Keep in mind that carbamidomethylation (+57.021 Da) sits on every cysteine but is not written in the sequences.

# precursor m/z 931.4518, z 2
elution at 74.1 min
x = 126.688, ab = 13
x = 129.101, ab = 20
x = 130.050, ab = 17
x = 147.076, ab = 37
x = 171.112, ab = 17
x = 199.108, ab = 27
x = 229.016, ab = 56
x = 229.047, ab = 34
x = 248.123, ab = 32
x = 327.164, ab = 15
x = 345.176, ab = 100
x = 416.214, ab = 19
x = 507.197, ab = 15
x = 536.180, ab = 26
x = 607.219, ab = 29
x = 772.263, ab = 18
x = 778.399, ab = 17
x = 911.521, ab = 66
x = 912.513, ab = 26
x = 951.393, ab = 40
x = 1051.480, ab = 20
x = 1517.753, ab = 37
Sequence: KDLLVENVPYCDAPTQ, probability 90%
Modified residues: only the fixed ones
Elemental formula: C81H128N20O28S
Calculated monoisotopic mass: 1860.8928 Da
Intensity explained: 62%
Bond coverage: 5 of 15
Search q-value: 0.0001
Source protein: Complex III assembly factor LYRM7 (LYRM7, Q5U5X0)
Protein positions: 87-102
Taxon: Homo sapiens
Neutral mass: 1860.889 Da
Order taken from the database: K1-V8, P9-D12
Assigned peaks:
m/z 147.076: y1+
m/z 248.123: y2+
m/z 345.176: y3+
m/z 416.214: y4+
m/z 951.393: y8+
m/z 911.521: b8+
m/z 130.050: y1-NH3+
m/z 327.164: y3-H2O+
m/z 171.112: internal-PT-CO
m/z 199.108: internal-PT
m/z 536.180: internal-PYCD
m/z 607.219: internal-PYCDA

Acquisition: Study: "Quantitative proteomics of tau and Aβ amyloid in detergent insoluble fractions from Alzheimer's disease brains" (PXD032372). In terms of species, the sample is from Homo sapiens. The sample: material: frontal cortex; clinical group: Alzheimer's disease. Cleavage enzyme: Lys-N. Run on Orbitrap Eclipse, fragmented with HCD.